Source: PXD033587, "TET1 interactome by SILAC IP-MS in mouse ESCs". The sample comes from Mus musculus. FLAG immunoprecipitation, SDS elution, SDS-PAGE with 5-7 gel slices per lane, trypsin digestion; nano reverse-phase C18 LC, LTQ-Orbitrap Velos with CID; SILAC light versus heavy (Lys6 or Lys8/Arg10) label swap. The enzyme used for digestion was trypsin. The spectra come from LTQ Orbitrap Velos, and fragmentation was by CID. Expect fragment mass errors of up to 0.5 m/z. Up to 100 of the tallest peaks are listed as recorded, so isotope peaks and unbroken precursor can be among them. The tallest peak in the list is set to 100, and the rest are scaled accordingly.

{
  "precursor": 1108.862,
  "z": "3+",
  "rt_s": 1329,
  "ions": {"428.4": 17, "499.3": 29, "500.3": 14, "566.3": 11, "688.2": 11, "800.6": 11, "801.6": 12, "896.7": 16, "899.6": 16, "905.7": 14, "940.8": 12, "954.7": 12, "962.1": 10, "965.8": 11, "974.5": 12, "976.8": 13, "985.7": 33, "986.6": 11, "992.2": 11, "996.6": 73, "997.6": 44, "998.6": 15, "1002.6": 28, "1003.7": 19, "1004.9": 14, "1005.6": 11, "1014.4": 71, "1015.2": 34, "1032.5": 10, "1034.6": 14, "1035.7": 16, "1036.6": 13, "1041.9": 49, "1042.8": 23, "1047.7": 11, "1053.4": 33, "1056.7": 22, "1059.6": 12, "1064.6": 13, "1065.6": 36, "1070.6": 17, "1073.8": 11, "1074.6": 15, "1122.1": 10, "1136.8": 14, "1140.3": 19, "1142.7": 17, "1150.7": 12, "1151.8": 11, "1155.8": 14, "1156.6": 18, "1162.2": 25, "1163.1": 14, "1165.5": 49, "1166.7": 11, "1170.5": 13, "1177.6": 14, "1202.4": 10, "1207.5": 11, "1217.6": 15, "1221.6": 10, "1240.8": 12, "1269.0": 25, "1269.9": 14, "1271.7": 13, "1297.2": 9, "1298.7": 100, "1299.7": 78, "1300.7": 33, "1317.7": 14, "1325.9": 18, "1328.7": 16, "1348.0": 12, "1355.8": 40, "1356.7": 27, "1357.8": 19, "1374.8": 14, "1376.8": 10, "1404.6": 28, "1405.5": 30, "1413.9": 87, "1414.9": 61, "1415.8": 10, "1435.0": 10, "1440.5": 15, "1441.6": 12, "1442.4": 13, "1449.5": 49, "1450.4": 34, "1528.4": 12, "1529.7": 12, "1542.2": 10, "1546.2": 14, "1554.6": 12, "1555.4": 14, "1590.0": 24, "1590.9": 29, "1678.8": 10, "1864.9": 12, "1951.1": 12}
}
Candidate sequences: {"SDNEETLGRPAQPPNAGESPHSPGVE(cam)DAPIAK": 0.30, "SDNEETLGRPAQPPNAGE(cam)SPHSPGVEDAPIAK": 0.25, "SDNEETLGRPAQPPNAGESPH(cam)SPGVEDAPIAK": 0.20, "SDNEETLGRPAQPPNAGESPHSPGVED(cam)APIAK": 0.05}
The fragments leave the site open.
Measured neutral mass: 3323.564 Da
Assignments for the first candidate: 1298.7: b12, 1413.9: b27 2+, 1299.7: b12 iso1, 1014.4: y20 2+, 1041.9: y30 3+, 1449.5: b28 2+, 1053.4: y10, 499.3: y5, 1590.9: y15, 1002.6: b9, 1269.0: y25 2+, 1162.2: y23 2+, 1590.0: b31 2+, 1003.7: b9 iso1, 428.4: y4, 899.6: y8, 1035.7: y10-H2O or y30-H2O 3+, 1440.5: y28 2+ or b28-H2O 2+, 1374.8: y13, 1136.8: b22 2+, 1170.5: b11, 1951.1: b19, 1554.6: b30 2+, 965.8: y19 2+, 800.6: y7